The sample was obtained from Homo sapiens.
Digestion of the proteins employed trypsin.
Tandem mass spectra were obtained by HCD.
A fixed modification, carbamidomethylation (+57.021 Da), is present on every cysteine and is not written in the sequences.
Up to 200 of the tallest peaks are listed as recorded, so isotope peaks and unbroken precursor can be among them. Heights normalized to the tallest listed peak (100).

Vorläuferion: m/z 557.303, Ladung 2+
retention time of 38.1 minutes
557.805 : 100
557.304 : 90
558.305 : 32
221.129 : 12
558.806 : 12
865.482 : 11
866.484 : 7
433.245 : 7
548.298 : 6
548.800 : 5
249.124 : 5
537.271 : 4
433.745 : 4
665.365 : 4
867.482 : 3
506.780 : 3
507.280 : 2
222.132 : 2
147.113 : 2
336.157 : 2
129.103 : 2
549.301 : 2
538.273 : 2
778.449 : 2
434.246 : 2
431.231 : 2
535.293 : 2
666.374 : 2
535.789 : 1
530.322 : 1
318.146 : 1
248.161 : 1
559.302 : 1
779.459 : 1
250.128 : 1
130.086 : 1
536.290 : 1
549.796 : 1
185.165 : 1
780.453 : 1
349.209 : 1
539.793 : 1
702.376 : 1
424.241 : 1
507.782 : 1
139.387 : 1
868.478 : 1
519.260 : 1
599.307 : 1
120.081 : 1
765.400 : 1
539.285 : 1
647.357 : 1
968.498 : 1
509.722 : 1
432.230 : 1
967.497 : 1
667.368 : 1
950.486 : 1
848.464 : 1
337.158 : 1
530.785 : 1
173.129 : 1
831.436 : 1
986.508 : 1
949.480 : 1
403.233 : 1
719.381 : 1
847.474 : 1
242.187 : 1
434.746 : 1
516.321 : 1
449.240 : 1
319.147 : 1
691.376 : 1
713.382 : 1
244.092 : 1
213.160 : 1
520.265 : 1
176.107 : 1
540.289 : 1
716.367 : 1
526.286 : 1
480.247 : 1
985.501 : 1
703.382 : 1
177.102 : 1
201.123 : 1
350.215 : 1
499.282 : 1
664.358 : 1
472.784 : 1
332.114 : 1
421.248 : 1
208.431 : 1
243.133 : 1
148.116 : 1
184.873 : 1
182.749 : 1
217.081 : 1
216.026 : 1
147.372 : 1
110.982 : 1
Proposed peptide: TFSLKGMTTK (prob. 0.99)
Modified residues: none
Theoretical neutral mass: 1112.5900 Da
Share of listed intensity explained: 95%
Neutral mass: 1112.591 Da
Peaks accounted for: [(120.081, "Imm-F"), (129.103, "y1-H2O"), (130.086, "y1-NH3"), (147.113, "y1"), (148.116, "y1 iso1"), (173.129, "SL-CO internal"), (201.123, "SL internal"), (221.129, "a2"), (222.132, "a2 iso1"), (242.187, "LK internal"), (248.161, "y2"), (249.124, "b2"), (250.128, "b2 iso1"), (318.146, "b3-H2O"), (319.147, "b3-H2O iso1"), (336.157, "b3"), (337.158, "b3 iso1"), (349.209, "y3"), (350.215, "y3 iso1"), (421.248, "a4"), (424.241, "y8-H2O++"), (431.231, "b4-H2O"), (432.230, "b4-H2O iso1"), (433.245, "y8++"), (433.745, "y8++ iso1"), (434.246, "y8++ iso2"), (434.746, "y8++ iso3"), (449.240, "b4"), (480.247, "y4"), (506.780, "y9++"), (507.280, "y9++ iso1"), (507.782, "y9++ iso2"), (519.260, "y5-H2O"), (520.265, "y5-H2O iso1"), (537.271, "y5"), (538.273, "y5 iso1"), (548.298, "parent-H2O++"), (548.800, "parent-H2O++ iso1"), (549.301, "parent-H2O++ iso2"), (557.304, "parent++"), (557.805, "parent++ iso1"), (558.305, "parent++ iso2"), (558.806, "parent++ iso3"), (647.357, "y6-H2O"), (665.365, "y6"), (666.374, "y6 iso1"), (765.400, "b7"), (778.449, "y7"), (779.459, "y7 iso1"), (847.474, "y8-H2O"), (848.464, "y8-NH3"), (865.482, "y8"), (866.484, "y8 iso1"), (867.482, "y8 iso2"), (868.478, "y8 iso3"), (949.480, "b9-H2O"), (950.486, "b9-H2O iso1"), (967.497, "b9"), (968.498, "b9 iso1")]